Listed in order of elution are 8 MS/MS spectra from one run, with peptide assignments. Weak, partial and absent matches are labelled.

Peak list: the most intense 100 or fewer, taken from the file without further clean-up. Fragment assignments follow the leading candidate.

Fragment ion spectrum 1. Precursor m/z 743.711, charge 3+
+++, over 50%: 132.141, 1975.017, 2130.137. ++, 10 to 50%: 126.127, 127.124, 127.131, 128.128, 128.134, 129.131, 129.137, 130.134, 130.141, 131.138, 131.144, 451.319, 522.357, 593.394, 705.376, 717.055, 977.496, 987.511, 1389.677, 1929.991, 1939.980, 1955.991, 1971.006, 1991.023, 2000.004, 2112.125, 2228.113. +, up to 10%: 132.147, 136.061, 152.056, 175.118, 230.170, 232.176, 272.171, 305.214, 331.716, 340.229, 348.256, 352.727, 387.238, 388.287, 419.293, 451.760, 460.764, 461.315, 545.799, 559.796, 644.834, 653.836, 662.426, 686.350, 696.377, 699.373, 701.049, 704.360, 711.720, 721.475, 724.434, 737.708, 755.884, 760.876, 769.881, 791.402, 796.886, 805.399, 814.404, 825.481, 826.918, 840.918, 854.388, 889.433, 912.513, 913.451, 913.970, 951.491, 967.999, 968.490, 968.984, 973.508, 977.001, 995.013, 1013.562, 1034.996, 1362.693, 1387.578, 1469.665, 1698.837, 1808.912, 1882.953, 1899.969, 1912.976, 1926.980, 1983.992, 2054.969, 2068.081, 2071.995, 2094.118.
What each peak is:
m/z 451.319: y1 +K[+304.2071]
m/z 522.357: y2 +A
m/z 593.394: y3 +A
m/z 724.434: y4 +M
m/z 825.481: y5 +T
m/z 912.513: y6 +S
m/z 1013.562: y7 +T
m/z 461.315: b1 +[+304.2071]-R
m/z 352.727: b3 2+ +SR
m/z 854.388: b12 2+
m/z 387.238: b4-H3PO4 2+
m/z 451.760: b5-H3PO4 2+
m/z 559.796: b7-H3PO4 2+
m/z 653.836: b9-H3PO4 2+
m/z 704.360: b10-H3PO4 2+
m/z 769.881: b11-H3PO4 2+
m/z 805.399: b12-H3PO4 2+
m/z 840.918: b13-H3PO4 2+
m/z 737.708: precursor-H2O 3+
m/z 305.214: tag ion
m/z 126.127: reporter
m/z 127.124: reporter
m/z 127.131: reporter
m/z 128.128: reporter
m/z 128.134: reporter
m/z 129.131: reporter
m/z 129.137: reporter
m/z 130.134: reporter
m/z 130.141: reporter
m/z 131.138: reporter
m/z 131.144: reporter
m/z 132.141: reporter
m/z 132.147: reporter
Top hit: [+304.2071]-RSRS[+79.9663]ESETSTMAAK[+304.2071]
Confidence in the match: probable, 85%
Runners-up: another sequence or form, unlikely, 15%
Calculated mass: 2228.1117 Da
Protein match: Protein ARK2N (Ark2n, Q8BH50)
Organism: Mus musculus

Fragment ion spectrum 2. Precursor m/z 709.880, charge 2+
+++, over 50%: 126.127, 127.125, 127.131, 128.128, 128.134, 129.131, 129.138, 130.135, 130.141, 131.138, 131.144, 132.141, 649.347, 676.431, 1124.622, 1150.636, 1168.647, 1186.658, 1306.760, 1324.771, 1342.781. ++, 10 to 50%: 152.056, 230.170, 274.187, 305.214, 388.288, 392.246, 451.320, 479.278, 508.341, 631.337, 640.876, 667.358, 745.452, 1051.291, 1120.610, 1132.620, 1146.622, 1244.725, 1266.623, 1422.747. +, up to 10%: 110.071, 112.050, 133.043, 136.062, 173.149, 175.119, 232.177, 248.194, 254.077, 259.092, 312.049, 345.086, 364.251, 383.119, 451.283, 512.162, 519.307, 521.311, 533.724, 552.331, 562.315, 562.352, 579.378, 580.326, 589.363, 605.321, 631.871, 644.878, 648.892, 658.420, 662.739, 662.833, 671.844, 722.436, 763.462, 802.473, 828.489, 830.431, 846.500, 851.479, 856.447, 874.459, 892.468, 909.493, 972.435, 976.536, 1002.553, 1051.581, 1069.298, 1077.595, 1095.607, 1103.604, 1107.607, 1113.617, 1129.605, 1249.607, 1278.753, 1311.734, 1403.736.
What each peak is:
m/z 451.320: y1 +K[+304.2071]
m/z 579.378: y2 +Q
m/z 676.431: y3 +P
m/z 392.246: b1 +[+304.2071]-S
m/z 479.278: b2 +S
m/z 562.352: y2-NH3
m/z 658.420: y3-H2O
m/z 745.452: y4-H3PO4
m/z 364.251: a1
m/z 451.283: a2
m/z 305.214: tag ion
m/z 126.127: reporter
m/z 127.125: reporter
m/z 127.131: reporter
m/z 128.128: reporter
m/z 128.134: reporter
m/z 129.131: reporter
m/z 129.138: reporter
m/z 130.135: reporter
m/z 130.141: reporter
m/z 131.138: reporter
m/z 131.144: reporter
m/z 132.141: reporter
Top hit: [+304.2071]-SSPS[+79.9663]PQK[+304.2071]
Confidence in the match: probable, 85%
Runners-up: [+304.2071]-SS[+79.9663]PSPQK[+304.2071], unlikely, 5%
These differ only in where the modification sits.
Calculated mass: 1417.7463 Da

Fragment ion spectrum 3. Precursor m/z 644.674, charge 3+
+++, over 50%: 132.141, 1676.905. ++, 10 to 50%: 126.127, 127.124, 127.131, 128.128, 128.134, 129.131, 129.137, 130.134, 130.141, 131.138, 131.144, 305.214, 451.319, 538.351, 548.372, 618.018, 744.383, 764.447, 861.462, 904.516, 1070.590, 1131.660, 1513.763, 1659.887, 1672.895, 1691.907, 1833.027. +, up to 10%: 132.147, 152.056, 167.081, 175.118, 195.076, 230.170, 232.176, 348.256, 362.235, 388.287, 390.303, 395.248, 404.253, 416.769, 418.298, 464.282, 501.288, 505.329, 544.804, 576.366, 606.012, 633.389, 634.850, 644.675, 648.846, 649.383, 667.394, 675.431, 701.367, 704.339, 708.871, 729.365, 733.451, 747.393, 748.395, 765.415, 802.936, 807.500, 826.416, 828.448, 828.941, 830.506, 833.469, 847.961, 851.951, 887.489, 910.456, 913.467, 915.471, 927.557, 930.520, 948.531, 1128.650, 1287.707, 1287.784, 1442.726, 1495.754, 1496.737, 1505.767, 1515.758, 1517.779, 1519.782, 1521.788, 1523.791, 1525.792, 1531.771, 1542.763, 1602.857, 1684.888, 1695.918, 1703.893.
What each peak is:
m/z 451.319: y1 +K[+304.2071]
m/z 538.351: y2 +S
m/z 667.394: y3 +E
m/z 764.447: y4 +P
m/z 418.298: b1 +[+304.2071]-I
m/z 505.329: b2 +S
m/z 633.389: b3 +Q
m/z 395.248: b4 2+ +R
m/z 904.516: b5 +D
m/z 501.288: b6 2+ +P
m/z 649.383: y3-H2O
m/z 833.469: y5-H3PO4
m/z 930.520: y6-H3PO4
m/z 708.871: y10-H3PO4 2+
m/z 887.489: b5-NH3
m/z 1070.590: b7-H3PO4
m/z 648.846: b9-H3PO4 2+
m/z 390.303: a1
m/z 644.675: precursor 3+
m/z 305.214: tag ion
m/z 126.127: reporter
m/z 127.124: reporter
m/z 127.131: reporter
m/z 128.128: reporter
m/z 128.134: reporter
m/z 129.131: reporter
m/z 129.137: reporter
m/z 130.134: reporter
m/z 130.141: reporter
m/z 131.138: reporter
m/z 131.144: reporter
m/z 132.141: reporter
m/z 132.147: reporter
Top hit: [+304.2071]-ISQRDPS[+79.9663]PESK[+304.2071]
Confidence in the match: confident, 99%
Calculated mass: 1931.0011 Da
Protein match: Polyhomeotic-like protein 3 (Phc3, Q8CHP6)
Organism: Mus musculus

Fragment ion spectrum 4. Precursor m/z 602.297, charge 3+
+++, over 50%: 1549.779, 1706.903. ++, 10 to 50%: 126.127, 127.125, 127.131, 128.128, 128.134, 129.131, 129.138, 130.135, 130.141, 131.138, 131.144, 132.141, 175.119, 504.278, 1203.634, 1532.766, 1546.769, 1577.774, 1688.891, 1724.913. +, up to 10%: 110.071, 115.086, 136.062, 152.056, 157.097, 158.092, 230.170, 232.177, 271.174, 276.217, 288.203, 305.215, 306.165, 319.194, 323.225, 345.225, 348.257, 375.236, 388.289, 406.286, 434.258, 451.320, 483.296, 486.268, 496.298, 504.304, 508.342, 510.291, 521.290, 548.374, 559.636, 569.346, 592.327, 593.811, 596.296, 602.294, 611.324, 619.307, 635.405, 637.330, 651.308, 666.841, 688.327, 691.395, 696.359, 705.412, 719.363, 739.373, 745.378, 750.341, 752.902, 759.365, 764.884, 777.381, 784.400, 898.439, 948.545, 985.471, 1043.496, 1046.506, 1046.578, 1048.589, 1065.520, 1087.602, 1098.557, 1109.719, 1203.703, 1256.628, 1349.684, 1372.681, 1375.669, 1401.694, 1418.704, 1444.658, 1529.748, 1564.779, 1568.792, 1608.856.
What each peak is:
m/z 175.119: y1 +R
m/z 288.203: y2 +L
m/z 375.236: y3 +S
m/z 504.278: y4 +E
m/z 619.307: y5 +D
m/z 434.258: b1 +[+304.2071]-E
m/z 521.290: b2 +S
m/z 592.327: b3 +A
m/z 705.412: b4 +L
m/z 948.545: b6 +SR
m/z 510.291: b7 2+ +A
m/z 651.308: b9 2+ +S[+79.9663]D
m/z 158.092: y1-NH3
m/z 271.174: y2-NH3
m/z 486.268: y4-H2O
m/z 688.327: y6-H3PO4
m/z 759.365: y7-H3PO4
m/z 593.811: y11-H3PO4 2+
m/z 637.330: y12-H3PO4 2+
m/z 1203.634: b9-H3PO4
m/z 666.841: b10-H3PO4 2+
m/z 750.341: b11-H2O 2+
m/z 596.296: precursor-H2O 3+
m/z 602.294: precursor 3+
m/z 305.215: tag ion
m/z 126.127: reporter
m/z 127.125: reporter
m/z 127.131: reporter
m/z 128.128: reporter
m/z 128.134: reporter
m/z 129.131: reporter
m/z 129.138: reporter
m/z 130.135: reporter
m/z 130.141: reporter
m/z 131.138: reporter
m/z 131.144: reporter
m/z 132.141: reporter
Top hit: [+304.2071]-ESALSRAS[+79.9663]DESLR
Confidence in the match: probable, 95%
Calculated mass: 1803.8689 Da
Protein match: Sodium-dependent phosphate transporter 2 (Slc20a2, Q80UP8)
Organism: Mus musculus

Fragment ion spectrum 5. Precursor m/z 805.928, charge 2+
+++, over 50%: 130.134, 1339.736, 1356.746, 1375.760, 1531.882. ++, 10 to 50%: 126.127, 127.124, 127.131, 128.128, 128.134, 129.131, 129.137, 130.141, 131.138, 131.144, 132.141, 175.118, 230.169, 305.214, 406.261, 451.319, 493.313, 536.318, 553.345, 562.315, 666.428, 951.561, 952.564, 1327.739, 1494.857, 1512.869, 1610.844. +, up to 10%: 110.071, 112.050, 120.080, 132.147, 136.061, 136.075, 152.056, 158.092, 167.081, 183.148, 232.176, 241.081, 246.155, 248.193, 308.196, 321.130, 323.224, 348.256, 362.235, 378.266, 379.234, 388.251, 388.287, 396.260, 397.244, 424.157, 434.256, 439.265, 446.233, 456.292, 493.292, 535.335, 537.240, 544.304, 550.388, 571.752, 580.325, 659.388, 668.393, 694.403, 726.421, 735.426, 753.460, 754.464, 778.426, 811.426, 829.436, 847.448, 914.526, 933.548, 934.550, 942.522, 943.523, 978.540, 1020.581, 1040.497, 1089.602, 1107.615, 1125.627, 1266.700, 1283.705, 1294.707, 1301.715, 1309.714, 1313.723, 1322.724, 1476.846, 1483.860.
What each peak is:
m/z 175.118: y1 +R
m/z 246.155: y2 +A
m/z 456.292: y4 +PL
m/z 553.345: y5 +P
m/z 666.428: y6 +L
m/z 753.460: y7 +S
m/z 951.561: y9 +PT
m/z 406.261: b1 +[+304.2071]-T
m/z 493.292: b2 +S
m/z 158.092: y1-NH3
m/z 439.265: y4-NH3
m/z 536.318: y5-NH3
m/z 933.548: y9-H2O
m/z 1020.581: y10-H3PO4
m/z 1107.615: y11-H3PO4
m/z 562.315: b3-H3PO4
m/z 847.448: b6-H3PO4
m/z 1040.497: b7-H2O
m/z 378.266: a1
m/z 1610.844: precursor
m/z 308.196: int. LPP
m/z 379.234: int. PPLA
m/z 305.214: tag ion
m/z 126.127: reporter
m/z 127.124: reporter
m/z 127.131: reporter
m/z 128.128: reporter
m/z 128.134: reporter
m/z 129.131: reporter
m/z 129.137: reporter
m/z 130.134: reporter
m/z 130.141: reporter
m/z 131.138: reporter
m/z 131.144: reporter
m/z 132.141: reporter
m/z 132.147: reporter
Top hit: [+304.2071]-TSS[+79.9663]PTSLPPLAR
Confidence in the match: probable, 95%
Calculated mass: 1609.8401 Da
Protein match: Eukaryotic translation initiation factor 4 gamma 3 (Eif4g3, Q80XI3)
Organism: Mus musculus

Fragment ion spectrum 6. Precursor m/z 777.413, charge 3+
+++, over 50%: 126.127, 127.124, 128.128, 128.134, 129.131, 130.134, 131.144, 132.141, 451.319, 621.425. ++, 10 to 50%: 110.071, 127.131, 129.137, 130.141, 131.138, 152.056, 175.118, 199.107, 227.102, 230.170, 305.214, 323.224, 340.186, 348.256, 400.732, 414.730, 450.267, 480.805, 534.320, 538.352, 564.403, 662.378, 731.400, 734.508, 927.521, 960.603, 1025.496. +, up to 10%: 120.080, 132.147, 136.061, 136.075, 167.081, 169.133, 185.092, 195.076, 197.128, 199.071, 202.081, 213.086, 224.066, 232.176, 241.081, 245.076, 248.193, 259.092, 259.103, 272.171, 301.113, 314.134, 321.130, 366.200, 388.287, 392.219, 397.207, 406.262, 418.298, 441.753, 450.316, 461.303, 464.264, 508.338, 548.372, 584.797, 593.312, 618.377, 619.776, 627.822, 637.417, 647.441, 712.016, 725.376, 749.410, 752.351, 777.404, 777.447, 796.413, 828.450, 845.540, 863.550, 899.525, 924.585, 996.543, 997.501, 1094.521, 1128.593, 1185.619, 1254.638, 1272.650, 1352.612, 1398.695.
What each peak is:
m/z 451.319: y1 +K[+304.2071]
m/z 564.403: y2 +I
m/z 621.425: y3 +G
m/z 734.508: y4 +L
m/z 863.550: y5 +E
m/z 960.603: y6 +P
m/z 480.805: y6 2+
m/z 406.262: b1 +[+304.2071]-T
m/z 534.320: b2 +Q
m/z 662.378: b3 +Q
m/z 1025.496: b6 +S[+79.9663]PV
m/z 845.540: y5-H2O
m/z 731.400: b4-H3PO4
m/z 828.450: b5-H3PO4
m/z 927.521: b6-H3PO4
m/z 1094.521: b7-H2O
m/z 1128.593: b8-H3PO4
m/z 1185.619: b9-H3PO4
m/z 1272.650: b10-H3PO4
m/z 1352.612: b10-H2O
m/z 997.501: a6
m/z 167.081: int. SP-H2O
m/z 169.133: int. PV-CO
m/z 185.092: int. SP
m/z 197.128: int. PV
m/z 199.107: int. PE-CO
m/z 202.081: int. SN
m/z 227.102: int. PE
m/z 259.103: int. SNG
m/z 314.134: int. SPE
m/z 340.186: int. PEL
m/z 397.207: int. PELG
m/z 305.214: tag ion
m/z 126.127: reporter
m/z 127.124: reporter
m/z 127.131: reporter
m/z 128.128: reporter
m/z 128.134: reporter
m/z 129.131: reporter
m/z 129.137: reporter
m/z 130.134: reporter
m/z 130.141: reporter
m/z 131.138: reporter
m/z 131.144: reporter
m/z 132.141: reporter
m/z 132.147: reporter
Top hit: [+304.2071]-TQQS[+79.9663]PVSNGSPELGIK[+304.2071]
Confidence in the match: confident, 99%
Calculated mass: 2329.2176 Da
Protein match: ETS-related transcription factor Elf-2 (Elf2, Q9JHC9)
Organism: Mus musculus

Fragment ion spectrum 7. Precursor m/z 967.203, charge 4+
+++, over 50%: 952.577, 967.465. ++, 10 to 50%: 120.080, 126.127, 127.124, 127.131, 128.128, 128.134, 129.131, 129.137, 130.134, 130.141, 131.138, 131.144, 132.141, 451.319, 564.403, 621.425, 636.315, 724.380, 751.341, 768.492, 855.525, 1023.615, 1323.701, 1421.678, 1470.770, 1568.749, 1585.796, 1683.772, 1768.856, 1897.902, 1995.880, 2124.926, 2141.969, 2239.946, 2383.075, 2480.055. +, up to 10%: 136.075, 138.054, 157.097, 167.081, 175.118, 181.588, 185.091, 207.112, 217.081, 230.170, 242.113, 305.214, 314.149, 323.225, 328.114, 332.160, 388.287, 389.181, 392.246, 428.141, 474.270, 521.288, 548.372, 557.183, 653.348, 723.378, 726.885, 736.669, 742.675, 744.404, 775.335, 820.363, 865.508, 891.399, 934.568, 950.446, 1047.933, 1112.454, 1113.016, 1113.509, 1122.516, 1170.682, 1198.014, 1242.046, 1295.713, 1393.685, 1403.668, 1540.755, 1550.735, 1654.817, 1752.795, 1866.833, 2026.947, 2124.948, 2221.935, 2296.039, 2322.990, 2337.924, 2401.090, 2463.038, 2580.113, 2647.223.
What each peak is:
m/z 451.319: y1 +K[+304.2071]
m/z 564.403: y2 +L
m/z 621.425: y3 +G
m/z 768.492: y4 +F
m/z 855.525: y5 +S
m/z 952.577: y6 +P
m/z 1023.615: y7 +A
m/z 1170.682: y8 +F
m/z 392.246: b1 +[+304.2071]-S
m/z 521.288: b2 +E
m/z 636.315: b3 +D
m/z 751.341: b4 +D
m/z 1421.678: b7 +S[+79.9663]AK[+304.2071]
m/z 1568.749: b8 +F
m/z 1683.772: b9 +D
m/z 2337.924: b14
m/z 934.568: y6-H2O
m/z 820.363: b5-H3PO4
m/z 891.399: b6-H3PO4
m/z 1323.701: b7-H3PO4
m/z 1403.668: b7-H2O
m/z 1470.770: b8-H3PO4
m/z 1550.735: b8-H2O
m/z 1585.796: b9-H3PO4
m/z 1752.795: b10-H3PO4
m/z 1866.833: b11-H3PO4
m/z 1995.880: b12-H3PO4
m/z 2124.926: b13-H3PO4
m/z 2239.946: b14-H3PO4
m/z 1393.685: a7
m/z 1540.755: a8
m/z 157.097: int. PS-CO
m/z 167.081: int. PS-H2O
m/z 185.091: int. PS
m/z 217.081: int. DT
m/z 314.149: int. PSF-H2O
m/z 332.160: int. PSF
m/z 389.181: int. PSFG
m/z 120.080: imm. F
m/z 305.214: tag ion
m/z 126.127: reporter
m/z 127.124: reporter
m/z 127.131: reporter
m/z 128.128: reporter
m/z 128.134: reporter
m/z 129.131: reporter
m/z 129.137: reporter
m/z 130.134: reporter
m/z 130.141: reporter
m/z 131.138: reporter
m/z 131.144: reporter
m/z 132.141: reporter
Top hit: [+304.2071]-SEDDS[+79.9663]AK[+304.2071]FDS[+79.9663]NEEDTASVFAPSFGLK[+304.2071]
Confidence in the match: confident, 99%
Calculated mass: 3864.7842 Da
Protein match: DNA topoisomerase 2-beta (Top2b, Q64511)
Organism: Mus musculus

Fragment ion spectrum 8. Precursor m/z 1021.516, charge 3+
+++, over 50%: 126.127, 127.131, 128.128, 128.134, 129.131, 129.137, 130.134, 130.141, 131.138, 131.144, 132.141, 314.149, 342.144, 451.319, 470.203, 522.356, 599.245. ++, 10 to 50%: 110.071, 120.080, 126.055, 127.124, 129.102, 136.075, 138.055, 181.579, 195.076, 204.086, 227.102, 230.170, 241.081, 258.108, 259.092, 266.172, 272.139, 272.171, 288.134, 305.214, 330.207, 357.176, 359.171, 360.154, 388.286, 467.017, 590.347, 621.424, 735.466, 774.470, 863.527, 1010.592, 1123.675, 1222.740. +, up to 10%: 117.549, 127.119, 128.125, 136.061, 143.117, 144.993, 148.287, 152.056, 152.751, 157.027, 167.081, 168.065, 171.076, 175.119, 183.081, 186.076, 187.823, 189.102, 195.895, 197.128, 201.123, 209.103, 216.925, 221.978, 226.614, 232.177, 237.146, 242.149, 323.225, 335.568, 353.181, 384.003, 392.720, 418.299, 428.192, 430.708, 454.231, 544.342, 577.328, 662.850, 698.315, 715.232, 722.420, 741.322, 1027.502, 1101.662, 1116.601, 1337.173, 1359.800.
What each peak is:
m/z 451.319: y1 +K[+304.2071]
m/z 522.356: y2 +A
m/z 621.424: y3 +V
m/z 735.466: y4 +N
m/z 863.527: y5 +Q
m/z 1010.592: y6 +F
m/z 1123.675: y7 +I
m/z 1222.740: y8 +V
m/z 1359.800: y9 +H
m/z 715.232: b5
m/z 1116.601: y17-NH3 2+
m/z 360.154: b3-H3PO4
m/z 357.176: int. QEV
m/z 110.071: imm. H
m/z 120.080: imm. F
m/z 305.214: tag ion
m/z 126.127: reporter
m/z 127.119: reporter
m/z 127.124: reporter
m/z 127.131: reporter
m/z 128.125: reporter
m/z 128.128: reporter
m/z 128.134: reporter
m/z 129.131: reporter
m/z 129.137: reporter
m/z 130.134: reporter
m/z 130.141: reporter
m/z 131.138: reporter
m/z 131.144: reporter
m/z 132.141: reporter
Top hit: [+42.0106]-TS[+79.9663]FQEVQLQTSNFAHVIFQNVAK[+304.2071]
Confidence in the match: likely, 75%
Runners-up: [+42.0106]-T[+79.9663]SFQEVQLQTSNFAHVIFQNVAK[+304.2071], unlikely, 15%; [+42.0106]-TSFQEVQLQTS[+79.9663]NFAHVIFQNVAK[+304.2071], unlikely, 5%
These differ only in where the modification sits.
Protein match: Tax1-binding protein 1 homolog (Tax1bp1, Q3UKC1)
Organism: Mus musculus

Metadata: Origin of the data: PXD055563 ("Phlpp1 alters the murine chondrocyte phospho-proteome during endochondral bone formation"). Organism of origin: Mus musculus. Sample conditions: material: chondrocytes; extract: phosphopeptide enriched (Fe-NTA); fraction: 08. Cleaved with trypsin. MS used: Orbitrap Fusion Lumos.